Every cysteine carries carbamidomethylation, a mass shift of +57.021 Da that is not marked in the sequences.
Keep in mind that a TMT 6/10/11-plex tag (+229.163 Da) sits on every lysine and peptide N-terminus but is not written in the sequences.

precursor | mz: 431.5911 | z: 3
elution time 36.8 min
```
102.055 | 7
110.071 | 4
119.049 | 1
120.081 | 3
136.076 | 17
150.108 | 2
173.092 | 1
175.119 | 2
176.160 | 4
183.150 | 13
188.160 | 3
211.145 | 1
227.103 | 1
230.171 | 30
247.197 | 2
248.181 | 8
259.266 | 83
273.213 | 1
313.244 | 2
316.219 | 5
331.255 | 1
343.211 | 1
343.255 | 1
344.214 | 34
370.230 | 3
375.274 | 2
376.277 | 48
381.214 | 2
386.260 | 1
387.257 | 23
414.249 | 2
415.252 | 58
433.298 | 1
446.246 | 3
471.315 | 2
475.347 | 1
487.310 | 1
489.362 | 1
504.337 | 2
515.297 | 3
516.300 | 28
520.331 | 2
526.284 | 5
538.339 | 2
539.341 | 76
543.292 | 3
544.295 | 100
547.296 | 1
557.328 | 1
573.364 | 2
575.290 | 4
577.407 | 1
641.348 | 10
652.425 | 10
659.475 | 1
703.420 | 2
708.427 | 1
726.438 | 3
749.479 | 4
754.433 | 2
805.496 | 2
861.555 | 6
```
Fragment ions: 376.277 [y1] | 539.341 [y2] | 652.425 [y3] | 749.479 [y4] | 344.214 [b1] | 415.252 [b2] | 544.295 [b3] | 641.348 [b4] | 754.433 [b5] | 526.284 [b3-18] | 316.219 [a1] | 387.257 [a2] | 516.300 [a3] | 726.438 [a5] | 183.150 [int(PI-28)] | 211.145 [int(PI)] | 227.103 [int(EP)] | 102.055 [imm. E] | 136.076 [imm. Y] | 230.171 [whole tag]
Best match: NAEPIYK
Posterior probability: 99%
Other contenders: none
PTMs: only the fixed ones | Chemical formula: C54[13C]8H99N11[15N]2O16 | Calculated monoisotopic mass: 1291.7542 Da | Error: -2.1 ppm | Intensity explained: 73% | Bonds covered: 6 of 6 | Source protein: Sporulation protein YpeB (ypeB, P38490) | Residues: 442-448 | Neutral mass: 1291.751 Da

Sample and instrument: Organism: Bacillus subtilis PY79. Recorded for this sample: strain: PY79; material: mature spores; extract: high pH reversed-phase peptide fraction; fraction: 3. The protease here was trypsin. Instrument = Orbitrap Fusion.